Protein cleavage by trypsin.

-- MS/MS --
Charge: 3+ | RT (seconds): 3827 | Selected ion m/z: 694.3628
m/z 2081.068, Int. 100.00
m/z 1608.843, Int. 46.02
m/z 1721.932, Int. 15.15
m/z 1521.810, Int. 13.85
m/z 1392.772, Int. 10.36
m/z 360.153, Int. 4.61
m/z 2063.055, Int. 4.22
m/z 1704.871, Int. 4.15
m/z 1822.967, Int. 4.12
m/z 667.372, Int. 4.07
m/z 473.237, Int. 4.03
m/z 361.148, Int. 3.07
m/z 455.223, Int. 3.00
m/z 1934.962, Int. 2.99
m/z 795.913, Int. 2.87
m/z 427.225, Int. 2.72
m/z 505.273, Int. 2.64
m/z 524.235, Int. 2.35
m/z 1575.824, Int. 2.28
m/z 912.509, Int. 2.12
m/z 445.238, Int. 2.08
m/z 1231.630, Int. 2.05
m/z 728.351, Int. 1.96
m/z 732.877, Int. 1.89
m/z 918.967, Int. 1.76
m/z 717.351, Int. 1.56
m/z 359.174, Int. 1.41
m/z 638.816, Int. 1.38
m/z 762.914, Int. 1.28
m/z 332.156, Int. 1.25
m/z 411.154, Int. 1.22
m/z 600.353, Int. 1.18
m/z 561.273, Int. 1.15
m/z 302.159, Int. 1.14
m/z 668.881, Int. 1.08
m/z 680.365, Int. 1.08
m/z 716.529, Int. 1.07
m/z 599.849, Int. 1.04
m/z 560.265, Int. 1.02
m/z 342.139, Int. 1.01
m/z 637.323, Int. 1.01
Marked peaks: 505.273 y4, 717.351 y6 +PD, 359.174 y6 2+, 599.849 y10 2+, 1392.772 y12 +GH, 1521.810 y13 +E, 1608.843 y14 +S, 1721.932 y15 +I, 1822.967 y16 +T, 360.153 b3 +[Gln->pyro-Glu]-QFT, 473.237 b4 +I, 560.265 b5 +S, 1704.871 b15, 1934.962 b17 +MV, 795.913 y14-H2O 2+, 342.139 b3-H2O, 455.223 b4-H2O, 332.156 a3, 2081.068 prec, 600.353 y10 2+ isotope
Candidates:
  [Gln->pyro-Glu]-QFTISEGHLIVRPDQMVK | 99%
PTMs: cyclisation to pyroglutamate on the N-terminus | Formula: C93H149N25O27S | Theoretical neutral mass: 2080.0775 Da | Precursor mass error: -5.3 ppm | Matched intensity: 84% | Backbone bonds with an ion: 10 of 17 | Measured neutral mass: 2080.067 Da | Residues the ladder does not order: Q1-F2, G7-H8, L9-R12, P13-D14, M16-V17